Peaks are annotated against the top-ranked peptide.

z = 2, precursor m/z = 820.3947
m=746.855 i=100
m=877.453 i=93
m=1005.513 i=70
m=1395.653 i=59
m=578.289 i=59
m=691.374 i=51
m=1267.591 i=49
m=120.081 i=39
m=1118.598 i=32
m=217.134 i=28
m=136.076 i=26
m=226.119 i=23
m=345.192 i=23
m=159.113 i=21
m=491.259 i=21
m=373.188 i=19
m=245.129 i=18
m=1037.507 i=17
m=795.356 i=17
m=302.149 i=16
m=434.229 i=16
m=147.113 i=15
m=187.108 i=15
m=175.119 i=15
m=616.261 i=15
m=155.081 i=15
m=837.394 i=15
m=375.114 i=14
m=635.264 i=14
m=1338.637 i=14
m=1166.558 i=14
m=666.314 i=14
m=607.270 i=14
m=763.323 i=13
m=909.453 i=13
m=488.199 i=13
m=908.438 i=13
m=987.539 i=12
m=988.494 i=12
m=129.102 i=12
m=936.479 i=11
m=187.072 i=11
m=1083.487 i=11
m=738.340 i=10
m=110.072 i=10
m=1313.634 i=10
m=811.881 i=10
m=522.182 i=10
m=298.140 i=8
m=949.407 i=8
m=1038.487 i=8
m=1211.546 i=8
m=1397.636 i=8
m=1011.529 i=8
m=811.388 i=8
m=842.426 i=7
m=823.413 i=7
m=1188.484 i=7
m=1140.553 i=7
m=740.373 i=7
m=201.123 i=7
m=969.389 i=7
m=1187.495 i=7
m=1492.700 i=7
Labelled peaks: 175.12: y1 +R, 491.26: y5, 578.29: y6 +S, 691.37: y7 +L, 877.45: y8 +W, 1005.51: y9 +Q, 1118.60: y10 +L, 1267.59: y11 +C(mmts), 1338.64: y12 +A, 1395.65: y13 +G, 1492.70: y14 +P, 746.86: y14^2+, 245.13: b2 +FP, 302.15: b3 +G, 373.19: b4 +A, 522.18: b5 +C(mmts), 635.26: b6 +L, 763.32: b7 +Q, 949.41: b8 +W, 988.49: y9-17, 738.34: y14-17^2+, 217.13: a2, 345.19: a4, 607.27: a6, 811.39: precursor-18^2+, 811.88: precursor-17^2+, 155.08: internal-PG, 201.12: internal-LS, 226.12: internal-PGA, 375.11: internal-PGAC(mmts), 488.20: internal-PGAC(mmts)L, 616.26: internal-PGAC(mmts)LQ, 120.08: imm(F)
Putative IDs:
  FPGAC(mmts)LQWLSGSTAR [very high, 99%]
Calculated mass: 1638.7647 Da | Error: +6.2 ppm | Bonds covered: 11 of 14 | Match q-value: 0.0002 | Observed mass: 1638.775 Da | Order taken from the database: G11-A14
Further peaks fit a co-eluting peptide: VIHNEFTLGEEC(mmts)ELETMTGEK [z=3] - 147.11: y1, 666.31: y6, 740.37: b6, 795.36: y7, 908.44: y8, 1011.53: b9

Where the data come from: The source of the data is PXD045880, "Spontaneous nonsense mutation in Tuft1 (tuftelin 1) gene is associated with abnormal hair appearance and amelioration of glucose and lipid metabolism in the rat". Organism of origin: Rattus norvegicus. Cleavage enzyme: trypsin. Which instrument and fragmentation? Orbitrap Exploris 480 and HCD.